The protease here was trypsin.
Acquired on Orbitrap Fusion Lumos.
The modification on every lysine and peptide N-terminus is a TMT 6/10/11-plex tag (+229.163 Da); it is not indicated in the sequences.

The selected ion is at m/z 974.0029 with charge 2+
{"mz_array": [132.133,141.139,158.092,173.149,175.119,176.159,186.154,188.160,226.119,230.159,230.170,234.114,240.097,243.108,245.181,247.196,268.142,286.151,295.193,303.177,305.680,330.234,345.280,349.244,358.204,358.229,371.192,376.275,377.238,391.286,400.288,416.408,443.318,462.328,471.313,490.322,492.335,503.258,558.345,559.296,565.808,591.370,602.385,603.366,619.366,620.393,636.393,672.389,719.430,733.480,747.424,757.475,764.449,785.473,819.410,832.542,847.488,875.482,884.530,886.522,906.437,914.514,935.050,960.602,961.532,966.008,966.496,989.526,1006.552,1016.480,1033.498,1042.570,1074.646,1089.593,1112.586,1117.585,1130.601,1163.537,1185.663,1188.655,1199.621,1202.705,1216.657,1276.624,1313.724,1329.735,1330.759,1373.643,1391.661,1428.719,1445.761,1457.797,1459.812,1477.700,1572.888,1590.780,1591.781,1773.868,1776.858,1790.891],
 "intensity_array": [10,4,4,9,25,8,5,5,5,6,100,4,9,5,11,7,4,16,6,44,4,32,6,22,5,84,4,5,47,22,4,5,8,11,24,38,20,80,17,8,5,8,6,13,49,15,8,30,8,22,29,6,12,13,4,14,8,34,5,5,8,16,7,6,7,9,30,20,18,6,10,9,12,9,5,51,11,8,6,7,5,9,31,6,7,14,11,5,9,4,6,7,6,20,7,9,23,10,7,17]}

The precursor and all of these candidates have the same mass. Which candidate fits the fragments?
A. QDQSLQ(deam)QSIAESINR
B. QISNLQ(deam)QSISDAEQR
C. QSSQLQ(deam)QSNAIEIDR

The answer is B, QISNLQ(deam)QSISDAEQR. b and y ions matched in the spectrum: 2 for A, 11 for B and 3 for C.

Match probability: 99%
Peak identities:
- whole tag, 230.17
- b1, 358.23
- y4, 503.26
- y2, 303.18
- a1, 330.23
- b4, 672.39
- y1, 175.12
- b2, 471.31
- b3, 558.35
- b6, 914.51
- y2-NH3, 286.15
- b5, 785.47
- y9, 1033.50
- b7, 1042.57
- a2, 443.32
- a5, 757.48
- b8-NH3, 1112.59
- a6, 886.52
- internal LQ(deam)Q, 371.19
- y1-NH3, 158.09